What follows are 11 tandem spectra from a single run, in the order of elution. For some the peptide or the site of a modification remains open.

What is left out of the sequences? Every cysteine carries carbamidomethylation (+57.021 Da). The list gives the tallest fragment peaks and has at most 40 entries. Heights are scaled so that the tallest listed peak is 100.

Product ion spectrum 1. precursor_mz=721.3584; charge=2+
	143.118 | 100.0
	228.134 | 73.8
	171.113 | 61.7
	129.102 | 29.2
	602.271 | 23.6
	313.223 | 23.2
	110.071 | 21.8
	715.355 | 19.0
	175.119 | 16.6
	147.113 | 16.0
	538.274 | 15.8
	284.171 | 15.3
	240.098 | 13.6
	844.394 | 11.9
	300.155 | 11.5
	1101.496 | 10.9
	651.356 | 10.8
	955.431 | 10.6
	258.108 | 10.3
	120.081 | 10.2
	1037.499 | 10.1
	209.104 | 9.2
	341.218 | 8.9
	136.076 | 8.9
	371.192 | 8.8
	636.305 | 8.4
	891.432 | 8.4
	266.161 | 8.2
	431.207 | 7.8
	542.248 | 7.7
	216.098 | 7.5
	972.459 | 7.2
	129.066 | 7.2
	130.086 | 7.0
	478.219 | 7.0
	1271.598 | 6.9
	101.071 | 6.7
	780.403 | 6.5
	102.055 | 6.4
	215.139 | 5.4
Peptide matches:
- AVGLEQELGNM[Oxidation]HK | secure, 99%
Modified residues: oxidation on M11
Calculated monoisotopic mass: 1440.7031 Da
Error: -0.6 ppm
Observed mass: 1440.702 Da
Residues the ladder does not order: A1-V2, G9-N10
Peak annotations:
y1	147.113
y2	284.171
y3	431.207
y5	602.271
y6	715.355
y7	844.394
y8	972.459
y9	1101.496
y11	1271.598
y11++	636.305
b2	171.113
b3	228.134
b4	341.218
y1-H2O	129.102
y1-NH3	130.086
y2-H2O	266.161
y5-CH4SO	538.274
y6-CH4SO	651.356
y7-CH4SO	780.403
y8-NH3	955.431
y8-NH3++	478.219
y9-CH4SO	1037.499
y9-H2O++	542.248
a2	143.118
a4	313.223
int(EQ-H2O)	240.098
int(EQ)	258.108
int(GLE)	300.155
int(LEQ)	371.192
immonium Q	101.071
immonium E	102.055
immonium H	110.071

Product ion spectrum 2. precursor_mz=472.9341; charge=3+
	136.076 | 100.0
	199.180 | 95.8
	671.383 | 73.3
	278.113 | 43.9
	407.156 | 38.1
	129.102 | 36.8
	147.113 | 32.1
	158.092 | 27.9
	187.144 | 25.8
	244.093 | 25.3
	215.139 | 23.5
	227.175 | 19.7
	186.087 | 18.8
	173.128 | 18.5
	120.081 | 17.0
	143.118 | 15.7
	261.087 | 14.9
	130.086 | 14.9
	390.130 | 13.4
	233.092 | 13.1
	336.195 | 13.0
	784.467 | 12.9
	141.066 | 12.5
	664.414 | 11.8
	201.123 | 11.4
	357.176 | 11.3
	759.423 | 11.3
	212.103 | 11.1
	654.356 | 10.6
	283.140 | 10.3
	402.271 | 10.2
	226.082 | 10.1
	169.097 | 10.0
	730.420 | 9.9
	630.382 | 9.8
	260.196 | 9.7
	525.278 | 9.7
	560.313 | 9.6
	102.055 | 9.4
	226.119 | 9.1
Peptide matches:
- TDNKVLLENRSK | outside chance, 20%
- SIKEDIVNRVDK via the M+1 peak | outside chance, 5%
Observed mass: 1415.780 Da
Peak annotations for the leading candidate:
y1	147.113
b6	671.383
b6++	336.195
b7	784.467
y1-H2O	129.102
y1-NH3	130.086
b6-NH3	654.356
immonium E	102.055

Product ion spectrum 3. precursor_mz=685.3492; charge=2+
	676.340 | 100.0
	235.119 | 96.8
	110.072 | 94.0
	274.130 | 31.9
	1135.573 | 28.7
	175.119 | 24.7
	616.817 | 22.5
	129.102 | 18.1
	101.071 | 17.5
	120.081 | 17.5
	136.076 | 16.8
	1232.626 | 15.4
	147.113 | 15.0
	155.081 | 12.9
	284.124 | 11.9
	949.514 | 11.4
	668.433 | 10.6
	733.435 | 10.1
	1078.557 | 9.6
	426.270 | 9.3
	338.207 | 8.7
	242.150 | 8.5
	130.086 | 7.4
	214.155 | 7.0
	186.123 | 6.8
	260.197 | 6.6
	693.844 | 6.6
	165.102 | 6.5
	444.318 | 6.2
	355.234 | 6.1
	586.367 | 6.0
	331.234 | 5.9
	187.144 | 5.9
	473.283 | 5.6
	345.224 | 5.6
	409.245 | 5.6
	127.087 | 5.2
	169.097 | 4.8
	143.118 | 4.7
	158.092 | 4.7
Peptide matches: not identified
Observed mass: 1368.684 Da

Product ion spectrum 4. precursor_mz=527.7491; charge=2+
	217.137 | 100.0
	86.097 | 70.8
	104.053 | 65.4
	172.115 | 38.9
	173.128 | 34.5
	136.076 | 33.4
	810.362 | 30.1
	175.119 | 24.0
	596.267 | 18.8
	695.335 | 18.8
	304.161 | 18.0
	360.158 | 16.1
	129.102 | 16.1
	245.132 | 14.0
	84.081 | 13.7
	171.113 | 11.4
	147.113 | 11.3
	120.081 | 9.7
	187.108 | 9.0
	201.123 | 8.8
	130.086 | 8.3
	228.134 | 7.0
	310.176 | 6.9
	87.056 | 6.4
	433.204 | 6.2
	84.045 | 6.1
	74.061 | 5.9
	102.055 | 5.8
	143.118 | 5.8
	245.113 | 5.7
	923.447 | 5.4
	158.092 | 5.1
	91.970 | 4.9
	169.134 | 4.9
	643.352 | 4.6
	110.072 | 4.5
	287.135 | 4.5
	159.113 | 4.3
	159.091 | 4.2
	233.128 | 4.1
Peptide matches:
- MIDEYVER | probable, 85%
Modified residues: none
Calculated monoisotopic mass: 1053.4801 Da
Error: +3.4 ppm
Source protein: Uncharacterized protein (ERS852444_00025, A0A173QV13)
Observed mass: 1053.484 Da
Residues the ladder does not order: E4-V6
Peak annotations:
y1	175.119
y2	304.161
y5	695.335
y6	810.362
y7	923.447
b2	245.132
b3	360.158
y1-NH3	158.092
y2-NH3	287.135
a2	217.137
immonium E-H2O	84.045
immonium L/I	86.097
immonium E	102.055
immonium M	104.053
immonium Y	136.076

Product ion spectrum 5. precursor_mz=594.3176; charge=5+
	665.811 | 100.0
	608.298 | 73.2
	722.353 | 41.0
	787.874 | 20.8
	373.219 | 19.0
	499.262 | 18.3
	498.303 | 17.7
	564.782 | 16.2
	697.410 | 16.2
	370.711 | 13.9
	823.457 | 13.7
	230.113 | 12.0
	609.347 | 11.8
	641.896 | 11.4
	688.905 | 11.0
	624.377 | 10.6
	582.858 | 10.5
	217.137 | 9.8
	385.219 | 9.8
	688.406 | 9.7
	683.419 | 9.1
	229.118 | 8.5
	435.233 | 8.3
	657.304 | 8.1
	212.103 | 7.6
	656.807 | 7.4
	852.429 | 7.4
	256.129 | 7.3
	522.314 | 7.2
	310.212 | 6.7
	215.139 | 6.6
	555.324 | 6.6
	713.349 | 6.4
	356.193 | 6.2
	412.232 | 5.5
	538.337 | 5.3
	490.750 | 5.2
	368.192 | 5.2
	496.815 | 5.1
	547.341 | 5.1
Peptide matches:
- KANALGKPVITATQMLDSMQENPRPTR | secure, 99%
Modified residues: none
Calculated monoisotopic mass: 2966.5430 Da
Error: +2.9 ppm
Observed mass: 2966.552 Da
Residues the ladder does not order: K1-A4, P8-I10, T13-Q14, N22-R24, P25-R27
Peak annotations:
y3	373.219
y6++	370.711
y7++	435.233
y8++	499.262
y9++	564.782
y10++	608.298
y11++	665.811
y12++	722.353
y13++	787.874
b4	385.219
b5	498.303
b6	555.324
b7	683.419
b10++	496.815
b11++	547.341
b12++	582.858
b14++	697.410
y3-NH3	356.193
y5-NH3	609.347
y7-NH3	852.429
y8-NH3++	490.750
y11-H2O++	656.807
y11-NH3++	657.304
y12-H2O++	713.349
b4-NH3	368.192
b11-H2O++	538.337
b13-H2O++	624.377
b14-H2O++	688.406
b14-NH3++	688.905
int(NP)	212.103
int(IT)	215.139
int(LD)	229.118
int(TQ)	230.113
int(PVI)	310.212

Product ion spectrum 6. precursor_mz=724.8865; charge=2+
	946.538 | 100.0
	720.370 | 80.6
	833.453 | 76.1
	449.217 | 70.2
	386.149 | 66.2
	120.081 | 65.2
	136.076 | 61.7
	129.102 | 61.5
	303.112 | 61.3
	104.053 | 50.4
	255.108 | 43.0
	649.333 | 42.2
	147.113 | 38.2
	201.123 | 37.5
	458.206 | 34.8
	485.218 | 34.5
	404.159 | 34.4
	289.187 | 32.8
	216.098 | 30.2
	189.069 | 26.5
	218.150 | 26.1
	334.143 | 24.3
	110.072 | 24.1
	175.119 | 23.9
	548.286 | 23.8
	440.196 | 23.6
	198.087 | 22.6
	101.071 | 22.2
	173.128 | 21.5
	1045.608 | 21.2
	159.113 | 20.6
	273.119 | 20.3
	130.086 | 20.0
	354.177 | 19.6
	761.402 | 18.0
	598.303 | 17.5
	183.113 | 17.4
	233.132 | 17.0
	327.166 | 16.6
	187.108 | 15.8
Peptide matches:
- MGNTVLLATVCAAK | secure, 99%
Modified residues: only the fixed ones
Calculated monoisotopic mass: 1447.7527 Da
Error: +4.0 ppm
Observed mass: 1447.758 Da
Residues the ladder does not order: M1-G2
Peak annotations:
y1	147.113
y2	218.150
y3	289.187
y4	449.217
y5	548.286
y6	649.333
y7	720.370
y8	833.453
y9	946.538
y10	1045.608
b2	189.069
b3	303.112
b4	404.159
y1-H2O	129.102
y1-NH3	130.086
y2-NH3	201.123
b4-H2O	386.149
b5-H2O	485.218
b6-H2O	598.303
int(NT-H2O)	198.087
int(NT)	216.098
int(GNT-H2O)	255.108
int(GNT)	273.119
immonium M	104.053

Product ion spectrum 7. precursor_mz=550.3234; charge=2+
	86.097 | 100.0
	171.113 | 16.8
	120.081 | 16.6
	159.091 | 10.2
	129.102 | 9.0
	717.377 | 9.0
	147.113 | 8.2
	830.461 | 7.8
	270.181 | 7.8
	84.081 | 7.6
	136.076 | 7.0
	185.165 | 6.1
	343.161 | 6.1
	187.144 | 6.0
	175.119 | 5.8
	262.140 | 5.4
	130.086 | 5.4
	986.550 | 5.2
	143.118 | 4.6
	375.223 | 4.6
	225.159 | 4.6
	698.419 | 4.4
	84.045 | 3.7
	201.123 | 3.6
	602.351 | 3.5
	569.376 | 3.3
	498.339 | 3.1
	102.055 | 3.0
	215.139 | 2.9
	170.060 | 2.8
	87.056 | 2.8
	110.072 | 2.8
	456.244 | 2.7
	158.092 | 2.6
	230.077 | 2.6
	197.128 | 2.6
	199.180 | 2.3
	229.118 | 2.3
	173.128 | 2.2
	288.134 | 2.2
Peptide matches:
- LGVDAVVTPTK | favoured, 70%
Observed mass: 1098.632 Da
Peak annotations:
y1	147.113
y8	830.461
y10	986.550
b2	171.113
b3	270.181
b5	456.244
y1-H2O	129.102
y1-NH3	130.086
a2	143.118
int(VT-CO)	173.128
int(VT)	201.123
int(GVDA)	343.161
immonium K-NH3	84.081
immonium L/I	86.097

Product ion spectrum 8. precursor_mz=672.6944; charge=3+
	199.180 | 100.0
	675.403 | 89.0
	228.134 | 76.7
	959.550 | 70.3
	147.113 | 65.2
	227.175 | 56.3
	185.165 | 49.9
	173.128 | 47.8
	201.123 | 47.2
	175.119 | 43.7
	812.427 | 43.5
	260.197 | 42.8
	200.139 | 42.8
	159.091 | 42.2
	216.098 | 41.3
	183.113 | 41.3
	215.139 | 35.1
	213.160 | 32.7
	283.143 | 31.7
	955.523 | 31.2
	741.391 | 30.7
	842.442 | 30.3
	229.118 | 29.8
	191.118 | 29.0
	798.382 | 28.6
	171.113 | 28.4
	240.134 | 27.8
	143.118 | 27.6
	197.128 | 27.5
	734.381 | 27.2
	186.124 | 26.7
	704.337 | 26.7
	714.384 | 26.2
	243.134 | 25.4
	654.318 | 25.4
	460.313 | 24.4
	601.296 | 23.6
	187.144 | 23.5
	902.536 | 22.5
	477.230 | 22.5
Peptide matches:
- LLDDNTQGSLGNLNTSLLK | probable, 90%
Modified residues: none
Calculated monoisotopic mass: 2015.0535 Da
Error: +3.9 ppm
Observed mass: 2015.061 Da
Residues the ladder does not order: D3-L10, N12-L13, N14-T15
Peak annotations:
y1	147.113
y2	260.197
y3++	187.144
y4	460.313
y6	675.403
y8	902.536
y9	959.550
b2	227.175
a2	199.180

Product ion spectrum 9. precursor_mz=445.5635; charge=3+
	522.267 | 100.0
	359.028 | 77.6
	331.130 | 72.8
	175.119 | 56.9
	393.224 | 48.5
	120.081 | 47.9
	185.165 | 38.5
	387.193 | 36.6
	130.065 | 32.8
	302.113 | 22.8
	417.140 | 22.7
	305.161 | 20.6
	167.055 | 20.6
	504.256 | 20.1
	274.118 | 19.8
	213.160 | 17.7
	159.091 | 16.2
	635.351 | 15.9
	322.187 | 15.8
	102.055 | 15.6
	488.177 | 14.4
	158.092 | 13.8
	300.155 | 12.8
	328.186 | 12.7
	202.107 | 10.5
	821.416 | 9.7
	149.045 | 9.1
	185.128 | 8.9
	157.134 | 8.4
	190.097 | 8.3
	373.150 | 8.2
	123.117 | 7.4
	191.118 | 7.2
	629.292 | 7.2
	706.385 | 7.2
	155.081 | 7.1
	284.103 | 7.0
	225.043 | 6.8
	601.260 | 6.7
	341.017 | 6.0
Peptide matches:
- DSIPGMVIEAFR | probable, 95%
Modified residues: none
Calculated monoisotopic mass: 1333.6700 Da
Error: -1.0 ppm
Source protein: DNA-directed RNA polymerase subunit beta' (rpoC, A0AAI9NYX3)
Observed mass: 1333.669 Da
Residues the ladder does not order: D1-M6
Peak annotations:
y1	175.119
y2	322.187
y3	393.224
y4	522.267
y5	635.351
b6	601.260
y1-NH3	158.092
y2-NH3	305.161
y4-H2O	504.256
immonium E	102.055
immonium F	120.081

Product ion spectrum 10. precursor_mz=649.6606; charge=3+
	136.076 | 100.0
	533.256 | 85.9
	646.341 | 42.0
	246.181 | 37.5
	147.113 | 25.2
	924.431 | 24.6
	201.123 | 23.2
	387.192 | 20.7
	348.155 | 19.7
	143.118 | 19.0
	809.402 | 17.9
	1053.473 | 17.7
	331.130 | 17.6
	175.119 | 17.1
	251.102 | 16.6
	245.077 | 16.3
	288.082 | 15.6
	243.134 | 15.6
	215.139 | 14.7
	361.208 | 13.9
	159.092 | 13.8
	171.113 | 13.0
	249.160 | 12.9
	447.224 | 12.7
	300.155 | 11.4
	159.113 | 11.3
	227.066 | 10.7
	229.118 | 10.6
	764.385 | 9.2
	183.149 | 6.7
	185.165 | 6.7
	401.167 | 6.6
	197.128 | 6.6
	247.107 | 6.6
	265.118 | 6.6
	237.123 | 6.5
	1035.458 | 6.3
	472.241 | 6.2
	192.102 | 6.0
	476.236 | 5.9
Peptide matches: no peptide assigned
Observed mass: 1945.960 Da

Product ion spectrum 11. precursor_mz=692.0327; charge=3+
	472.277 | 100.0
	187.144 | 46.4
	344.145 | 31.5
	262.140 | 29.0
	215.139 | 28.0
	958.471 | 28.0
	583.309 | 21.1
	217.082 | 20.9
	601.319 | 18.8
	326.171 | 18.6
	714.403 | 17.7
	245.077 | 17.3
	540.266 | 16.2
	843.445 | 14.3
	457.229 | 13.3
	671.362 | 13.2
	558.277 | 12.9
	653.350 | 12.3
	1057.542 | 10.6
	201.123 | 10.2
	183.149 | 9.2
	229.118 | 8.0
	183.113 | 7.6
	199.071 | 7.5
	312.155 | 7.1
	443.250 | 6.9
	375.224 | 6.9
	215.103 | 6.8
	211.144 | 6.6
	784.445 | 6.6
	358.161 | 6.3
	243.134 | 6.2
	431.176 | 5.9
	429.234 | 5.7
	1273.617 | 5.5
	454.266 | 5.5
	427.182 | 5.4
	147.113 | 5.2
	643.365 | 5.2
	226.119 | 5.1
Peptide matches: no peptide assigned
Observed mass: 2073.076 Da

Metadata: Proteolysis: trypsin. Fragmentation by HCD; spectra measured on Q Exactive.